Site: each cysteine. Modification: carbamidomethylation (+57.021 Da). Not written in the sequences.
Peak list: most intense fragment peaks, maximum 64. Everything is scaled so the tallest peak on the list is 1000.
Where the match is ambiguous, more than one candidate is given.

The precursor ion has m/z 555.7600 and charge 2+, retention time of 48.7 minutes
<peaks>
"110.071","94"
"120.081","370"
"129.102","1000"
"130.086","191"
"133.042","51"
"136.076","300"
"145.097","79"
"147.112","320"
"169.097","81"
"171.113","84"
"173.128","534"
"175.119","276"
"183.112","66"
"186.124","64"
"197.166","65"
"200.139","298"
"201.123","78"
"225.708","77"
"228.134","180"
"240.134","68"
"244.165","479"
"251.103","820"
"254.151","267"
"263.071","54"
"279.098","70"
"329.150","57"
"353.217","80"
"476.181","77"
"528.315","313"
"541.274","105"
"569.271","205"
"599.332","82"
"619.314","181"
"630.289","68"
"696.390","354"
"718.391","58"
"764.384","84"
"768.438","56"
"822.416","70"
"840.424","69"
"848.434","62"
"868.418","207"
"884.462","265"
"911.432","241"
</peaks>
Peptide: DYNVDM(ox)IPK (confidence 0.99)
Formula: C48H75N11O17S
Monoisotopic mass: 1109.5063 Da
Mass error: -0.8 ppm
Intensity explained: 41%
Bonds covered: 5 of 8
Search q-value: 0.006
Labelled peaks:
mz,ion
147.11,y1
244.17,y2
619.31,y5
718.39,y6
279.10,b2
129.10,y1-H2O
130.09,y1-NH3
251.10,a2
476.18,internal NVDM(ox)
136.08,immonium Y

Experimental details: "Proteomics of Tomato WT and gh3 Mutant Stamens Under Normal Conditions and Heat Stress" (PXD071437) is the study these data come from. The sample is from Solanum lycopersicum. Recorded for this sample: strain: Micro-Tom; material: stamens from 10 mm floral buds. The digest was prepared with trypsin. Recorded on Q Exactive.